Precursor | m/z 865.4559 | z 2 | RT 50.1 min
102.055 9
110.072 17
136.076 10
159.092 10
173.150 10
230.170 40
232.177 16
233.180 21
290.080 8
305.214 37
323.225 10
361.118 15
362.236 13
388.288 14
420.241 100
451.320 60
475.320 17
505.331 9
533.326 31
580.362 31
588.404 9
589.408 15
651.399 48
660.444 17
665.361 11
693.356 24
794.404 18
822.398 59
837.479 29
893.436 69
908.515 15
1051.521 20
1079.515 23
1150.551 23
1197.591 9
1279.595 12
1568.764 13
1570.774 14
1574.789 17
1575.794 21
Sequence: (tmtpro)-DIC(cam)EAWAEK(tmtpro) (firm)
Mods: a TMTpro tag on the N-terminus, carbamidomethylation on C3 and a TMTpro tag on K9
Precursor mass error: -1.7 ppm
Share of listed intensity explained: 71%
Bonds covered: 8 of 8
Species: Homo sapiens
Measured neutral mass: 1728.897 Da
Peptide ends: one end was not made by the enzyme
Fragment matches: b1 420.241 | b5 893.436 | y1 451.320 | b4 822.398 | y3 651.399 | whole tag 305.214 | y2 580.362 | b2 533.326 | y4 837.479 | b3 693.356 | b6 1079.515 | b7 1150.551 | a6 1051.521 | a4 794.404 | y5 908.515 | int(C(cam)EA) 361.118 | b8 1279.595 | a3 665.361 | immonium W 159.092 | a2 505.331 | immonium E 102.055 | y7 1197.591 | int(C(cam)E) 290.080

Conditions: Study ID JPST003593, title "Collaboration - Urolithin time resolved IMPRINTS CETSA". The sample was sourced from Homo sapiens. Digestion: trypsin. Acquisition details: instrument Q Exactive, fragmentation HCD.